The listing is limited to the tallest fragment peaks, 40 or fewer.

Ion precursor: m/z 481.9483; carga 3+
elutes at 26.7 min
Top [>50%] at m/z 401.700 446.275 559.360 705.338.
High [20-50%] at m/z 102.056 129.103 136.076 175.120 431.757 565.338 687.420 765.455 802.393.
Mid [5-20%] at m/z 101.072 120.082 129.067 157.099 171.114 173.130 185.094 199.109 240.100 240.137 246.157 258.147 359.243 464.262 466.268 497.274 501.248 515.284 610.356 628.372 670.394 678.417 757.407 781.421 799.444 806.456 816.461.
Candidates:
- EKSAVLEQLSLAR, very high
PTMs: none; Elemental formula: C62H110N18O21; Precursor error: +9.5 ppm; Matched intensity: 50%; Cleavages seen: 9 of 12; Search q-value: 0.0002; Source protein: HlyD family secretion protein (C3Y92_01720, A0A4P6HHR7); Order not shown by the fragments: E1-K2, S3-V5
Peak assignments:
- 101.072: imm Q
- 102.056: a1
- 171.114: int AV
- 175.120: y1
- 240.137: b2-H2O
- 246.157: y2
- 258.147: b2
- 359.243: y3
- 446.275: y4
- 497.274: b5-H2O
- 515.284: b5
- 559.360: y5
- 610.356: b6-H2O
- 628.372: b6
- 670.394: y6-NH3
- 687.420: y6
- 757.407: b7
- 799.444: y7-NH3
- 816.461: y7

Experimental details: Digestion of the proteins employed trypsin. Instrument and fragmentation method: Orbitrap Exploris 480, HCD.